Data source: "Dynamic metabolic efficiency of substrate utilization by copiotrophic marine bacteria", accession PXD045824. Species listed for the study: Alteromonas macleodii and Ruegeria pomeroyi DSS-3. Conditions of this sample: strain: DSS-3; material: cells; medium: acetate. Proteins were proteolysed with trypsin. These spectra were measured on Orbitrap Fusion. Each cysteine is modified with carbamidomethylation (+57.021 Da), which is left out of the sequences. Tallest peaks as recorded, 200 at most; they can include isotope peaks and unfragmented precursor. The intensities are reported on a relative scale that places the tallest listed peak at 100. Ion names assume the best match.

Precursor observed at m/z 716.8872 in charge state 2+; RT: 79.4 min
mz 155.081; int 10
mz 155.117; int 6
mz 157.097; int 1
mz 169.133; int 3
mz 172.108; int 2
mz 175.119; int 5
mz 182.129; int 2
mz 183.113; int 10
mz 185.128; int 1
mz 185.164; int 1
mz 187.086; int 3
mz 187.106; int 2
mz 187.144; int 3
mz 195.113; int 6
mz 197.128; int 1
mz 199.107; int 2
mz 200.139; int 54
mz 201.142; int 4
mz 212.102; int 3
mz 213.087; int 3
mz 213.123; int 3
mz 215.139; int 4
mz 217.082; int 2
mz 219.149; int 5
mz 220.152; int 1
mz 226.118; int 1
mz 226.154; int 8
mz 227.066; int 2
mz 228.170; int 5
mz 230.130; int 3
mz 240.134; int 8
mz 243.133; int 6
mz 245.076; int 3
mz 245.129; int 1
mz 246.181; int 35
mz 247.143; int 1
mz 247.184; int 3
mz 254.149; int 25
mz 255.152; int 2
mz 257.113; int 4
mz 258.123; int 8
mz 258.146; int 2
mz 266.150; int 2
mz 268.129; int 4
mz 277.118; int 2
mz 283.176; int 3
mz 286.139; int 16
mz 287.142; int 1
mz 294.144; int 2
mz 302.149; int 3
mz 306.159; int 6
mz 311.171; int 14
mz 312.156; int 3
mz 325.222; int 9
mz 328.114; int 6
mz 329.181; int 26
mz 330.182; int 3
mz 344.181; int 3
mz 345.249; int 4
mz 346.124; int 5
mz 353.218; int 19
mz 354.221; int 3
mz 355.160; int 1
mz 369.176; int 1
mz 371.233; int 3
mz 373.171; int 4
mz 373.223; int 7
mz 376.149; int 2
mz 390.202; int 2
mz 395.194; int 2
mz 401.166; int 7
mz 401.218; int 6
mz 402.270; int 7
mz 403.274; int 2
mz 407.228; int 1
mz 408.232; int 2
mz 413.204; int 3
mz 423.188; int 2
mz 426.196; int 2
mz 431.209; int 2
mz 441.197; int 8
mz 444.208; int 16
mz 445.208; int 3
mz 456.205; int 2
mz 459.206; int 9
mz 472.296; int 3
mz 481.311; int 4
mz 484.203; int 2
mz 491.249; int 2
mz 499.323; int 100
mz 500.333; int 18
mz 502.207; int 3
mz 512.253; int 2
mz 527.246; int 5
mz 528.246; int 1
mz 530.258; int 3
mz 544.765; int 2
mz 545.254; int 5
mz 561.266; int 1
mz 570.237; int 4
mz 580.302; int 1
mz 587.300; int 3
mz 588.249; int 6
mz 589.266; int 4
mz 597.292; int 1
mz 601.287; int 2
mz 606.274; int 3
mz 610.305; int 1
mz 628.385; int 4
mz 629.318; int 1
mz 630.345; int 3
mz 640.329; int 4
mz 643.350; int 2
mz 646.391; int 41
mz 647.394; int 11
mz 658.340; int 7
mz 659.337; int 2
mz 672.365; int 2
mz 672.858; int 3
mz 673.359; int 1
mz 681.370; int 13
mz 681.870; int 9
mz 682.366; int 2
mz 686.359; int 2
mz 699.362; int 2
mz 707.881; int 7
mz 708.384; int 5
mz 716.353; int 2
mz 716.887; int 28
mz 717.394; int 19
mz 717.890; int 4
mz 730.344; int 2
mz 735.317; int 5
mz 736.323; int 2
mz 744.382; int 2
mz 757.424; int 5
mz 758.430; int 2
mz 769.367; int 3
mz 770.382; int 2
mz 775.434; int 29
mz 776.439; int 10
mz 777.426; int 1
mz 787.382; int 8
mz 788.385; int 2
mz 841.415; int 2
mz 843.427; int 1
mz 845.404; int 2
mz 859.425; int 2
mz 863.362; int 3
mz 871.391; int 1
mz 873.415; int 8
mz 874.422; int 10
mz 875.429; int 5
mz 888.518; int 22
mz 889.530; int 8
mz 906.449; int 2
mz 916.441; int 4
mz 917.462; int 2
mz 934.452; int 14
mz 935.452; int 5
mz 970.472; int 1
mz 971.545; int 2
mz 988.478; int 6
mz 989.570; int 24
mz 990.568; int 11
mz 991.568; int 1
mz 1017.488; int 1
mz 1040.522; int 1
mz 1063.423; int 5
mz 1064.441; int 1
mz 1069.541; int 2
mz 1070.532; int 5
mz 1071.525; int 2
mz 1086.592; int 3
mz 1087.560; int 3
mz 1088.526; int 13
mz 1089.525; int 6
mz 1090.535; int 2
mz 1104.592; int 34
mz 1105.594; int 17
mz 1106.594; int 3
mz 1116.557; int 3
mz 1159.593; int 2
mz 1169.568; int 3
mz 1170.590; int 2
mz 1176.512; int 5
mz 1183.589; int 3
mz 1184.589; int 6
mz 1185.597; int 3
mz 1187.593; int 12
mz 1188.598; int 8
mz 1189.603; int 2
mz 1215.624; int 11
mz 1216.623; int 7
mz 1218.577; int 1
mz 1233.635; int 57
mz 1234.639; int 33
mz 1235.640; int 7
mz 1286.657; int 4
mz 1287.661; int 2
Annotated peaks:
155.081: int(PG)
157.097: int(GV)
182.129: b2-H2O
183.113: b2-NH3
187.144: int(TL-CO)
197.128: int(TL-H2O)
200.139: b2
201.142: b2 iso1
215.139: int(TL)
217.082: int(DT)
227.066: int(ED-H2O)
228.170: y2-H2O
240.134: int(KE-H2O)
243.133: int(LE)
245.076: int(ED)
245.129: int(FP)
246.181: y2
247.184: y2 iso1
254.149: int(PGV)
255.152: int(PGV) iso1
258.146: int(KE)
277.118: int(EF)
302.149: int(FPG)
311.171: b3-H2O
312.156: b3-NH3
328.114: int(EDT-H2O)
329.181: b3
330.182: b3 iso1
344.181: int(TLE)
345.249: y3
346.124: int(EDT)
353.218: int(PGVV)
354.221: int(PGVV) iso1
355.160: int(KED-H2O)
373.171: int(KED)
390.202: int(LEF)
401.218: int(FPGV)
402.270: y4
403.274: y4 iso1
426.196: b4-H2O
444.208: b4
445.208: b4 iso1
459.206: int(EDTL)
491.249: int(TLEF)
499.323: y5
527.246: b5-H2O
528.246: b5-H2O iso1
544.765: b10 2+
545.254: b5
630.345: a6
640.329: b6-H2O
646.391: y6
647.394: y6 iso1
658.340: b6
672.365: y12-H2O 2+
672.858: y12-NH3 2+
673.359: y12-NH3 2+ iso1
681.370: y12 2+
681.870: y12 2+ iso1
682.366: y12 2+ iso2
707.881: p-H2O 2+
708.384: p-H2O 2+ iso1
716.887: p 2+
717.394: p 2+ iso1
717.890: p 2+ iso2
757.424: y7-H2O
758.430: y7-H2O iso1
769.367: b7-H2O
775.434: y7
776.439: y7 iso1
787.382: b7
788.385: b7 iso1
888.518: y8
916.441: b8-H2O
934.452: b8
935.452: b8 iso1
989.570: y9
990.568: y9 iso1
991.568: y9 iso2
1087.560: y10-NH3
1088.526: b10
1089.525: b10 iso1
1090.535: b10 iso2
1104.592: y10
1105.594: y10 iso1
1106.594: y10 iso2
1159.593: a11
1187.593: b11
1188.598: b11 iso1
1189.603: b11 iso2
1215.624: y11-H2O
1216.623: y11-H2O iso1
1233.635: y11
1234.639: y11 iso1
1235.640: y11 iso2
1286.657: b12
1287.661: b12 iso1
Putative peptide: AKEDTLEFPGVVK
Posterior probability: 99%
Runners-up: n/a
Elemental formula: C65H105N15O21
Error: -0.8 ppm
Matched intensity: 73%
Bond coverage: 12 of 12
Protein: Translation initiation factor IF-1 (infA, Q5LLF0)
Residues: 2-14